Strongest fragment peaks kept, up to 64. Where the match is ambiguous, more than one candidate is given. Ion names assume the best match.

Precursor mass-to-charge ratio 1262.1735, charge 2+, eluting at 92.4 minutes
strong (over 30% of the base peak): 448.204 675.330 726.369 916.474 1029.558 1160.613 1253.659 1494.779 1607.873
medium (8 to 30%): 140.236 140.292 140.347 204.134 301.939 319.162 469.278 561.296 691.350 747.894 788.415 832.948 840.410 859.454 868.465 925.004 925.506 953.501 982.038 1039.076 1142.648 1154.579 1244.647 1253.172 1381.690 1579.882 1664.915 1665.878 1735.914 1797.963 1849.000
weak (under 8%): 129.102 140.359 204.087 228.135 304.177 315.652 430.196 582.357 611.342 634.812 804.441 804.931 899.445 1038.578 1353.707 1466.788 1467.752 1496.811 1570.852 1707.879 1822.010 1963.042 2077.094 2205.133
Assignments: y2 at 204.134, y3 at 319.162, y4 at 448.204, y5 at 561.296, y6 at 675.330, y7 at 788.415, y8 at 859.454, y9 at 916.474, y10 at 1029.558, y11 at 1142.648, y15 at 1570.852, y17 at 1797.963, b2 at 304.177, b5 at 611.342, b6 at 726.369, b7 at 840.410, b8 at 953.501, b10 at 1154.579, b11²⁺ at 634.812, b12 at 1381.690, b12²⁺ at 691.350, b13 at 1494.779, b13²⁺ at 747.894, b14 at 1607.873, b14²⁺ at 804.441, b15 at 1664.915, b15²⁺ at 832.948, b16 at 1735.914, b16²⁺ at 868.465, b17 at 1849.000, b17²⁺ at 925.004, b18 at 1963.042, b18²⁺ at 982.038, b19²⁺ at 1038.578, b21²⁺ at 1160.613, y1-H2O at 129.102, y4-H2O at 430.196, y9-NH3 at 899.445, y14-NH3 at 1466.788, a8 at 925.506, a12 at 1353.707, a14 at 1579.882, parent-H2O²⁺ at 1253.172, parent-NH3²⁺ at 1253.659, NI internal at 228.135
Ranked matches:
1. FRGHLDNISNNLLIGAINIEN(+0.98)GK, 99%
Calculated mass: 2522.3241 Da
Precursor error: +3.3 ppm
Matched intensity: 85%
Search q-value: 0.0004
Source protein: Aconitate hydratase, mitochondrial (Aco2, Q99KI0)
Position in protein: 606-628

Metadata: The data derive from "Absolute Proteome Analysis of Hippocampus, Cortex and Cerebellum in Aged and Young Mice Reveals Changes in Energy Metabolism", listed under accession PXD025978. The analysed material came from Mus musculus. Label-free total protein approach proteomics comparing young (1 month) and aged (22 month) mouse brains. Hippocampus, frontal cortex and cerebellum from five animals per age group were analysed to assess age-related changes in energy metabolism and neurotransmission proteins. Sample details: strain: C57BL/10J; extract: SDS lysate, MED FASP LysC and trypsin digest. The proteins underwent trypsin digestion. Instrument: Q Exactive HF, HCD.